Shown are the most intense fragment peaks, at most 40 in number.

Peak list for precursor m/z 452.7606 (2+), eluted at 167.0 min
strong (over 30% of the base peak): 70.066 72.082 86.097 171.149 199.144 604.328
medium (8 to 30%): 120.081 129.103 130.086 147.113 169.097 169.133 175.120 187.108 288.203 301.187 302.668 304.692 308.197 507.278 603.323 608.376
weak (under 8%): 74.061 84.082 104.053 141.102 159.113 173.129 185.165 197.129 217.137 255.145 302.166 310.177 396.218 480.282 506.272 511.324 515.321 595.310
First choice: LPVDVAYK
P(correct): 99%
PTMs: none; Chemical formula: C43H69N9O12; Monoisotopic mass: 903.5066 Da; Mass error: +0.1 ppm; Share of listed intensity explained: 42%; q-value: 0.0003; Precursor neutral mass: 903.507 Da
Interpreted peaks:
P immonium: 70.066
V immonium: 72.082
K-17 immonium: 84.082
L/I immonium: 86.097
y1-18: 129.103
y1-17: 130.086
y1: 147.113
y2: 310.177
y7^2+: 396.218
y4: 480.282
y5: 595.310

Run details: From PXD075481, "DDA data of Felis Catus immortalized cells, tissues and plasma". The sample comes from Felis catus. Experimental condition: material: brain tissue; health: healthy. The digesting enzyme was trypsin. The peptide ions were fragmented by HCD; the mass spectrometer was Q Exactive HF.